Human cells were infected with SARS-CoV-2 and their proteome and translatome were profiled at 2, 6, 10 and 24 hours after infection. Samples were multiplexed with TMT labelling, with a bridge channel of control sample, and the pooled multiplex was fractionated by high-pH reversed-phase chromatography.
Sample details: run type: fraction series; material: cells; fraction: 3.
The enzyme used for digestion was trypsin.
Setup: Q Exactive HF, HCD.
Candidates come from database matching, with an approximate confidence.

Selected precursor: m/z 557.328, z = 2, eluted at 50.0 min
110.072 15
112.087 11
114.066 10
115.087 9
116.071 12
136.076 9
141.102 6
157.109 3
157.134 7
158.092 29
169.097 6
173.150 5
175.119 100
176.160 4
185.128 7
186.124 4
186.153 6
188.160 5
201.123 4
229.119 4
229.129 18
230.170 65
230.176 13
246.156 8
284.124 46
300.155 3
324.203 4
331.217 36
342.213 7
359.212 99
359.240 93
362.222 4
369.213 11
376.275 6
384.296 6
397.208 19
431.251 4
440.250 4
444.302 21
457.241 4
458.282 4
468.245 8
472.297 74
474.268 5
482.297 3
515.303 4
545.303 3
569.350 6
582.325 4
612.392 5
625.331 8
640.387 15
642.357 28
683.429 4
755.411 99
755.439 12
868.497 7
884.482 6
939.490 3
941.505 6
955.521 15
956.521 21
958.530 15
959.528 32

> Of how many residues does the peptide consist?
Peptide length = 8 residues.

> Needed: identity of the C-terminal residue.
Arginine (R).

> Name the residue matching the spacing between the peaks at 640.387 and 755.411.
Observed 115.024, residue mass 115.027, matched to aspartate (D).

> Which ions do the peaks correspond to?
mz,ion
175.12,y_1
246.16,y_2
359.24,y_3
474.27,y_4
545.30,y_5
642.36,y_6
755.44,y_7
359.21,b_1
472.30,b_2
569.35,b_3
640.39,b_4
755.41,b_5
868.50,b_6
157.11,y_1-H2O
158.09,y_1-NH3
229.13,y_2-NH3
342.21,y_3-NH3
457.24,y_4-NH3
625.33,y_6-NH3
331.22,a_1
444.30,a_2
612.39,a_4
141.10,int PA-CO
157.13,int LA-CO
169.10,int PA
185.13,int LA
201.12,int DL-CO
229.12,int DL
284.12,int PAD
300.16,int ADL
397.21,int LPAD
468.25,int PADLA
112.09,immonium R-NH3
230.17,cleaved tag

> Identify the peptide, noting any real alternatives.
[TMT6plex]-ELPADLAR
Estimated probability: 0.99
Other contenders: none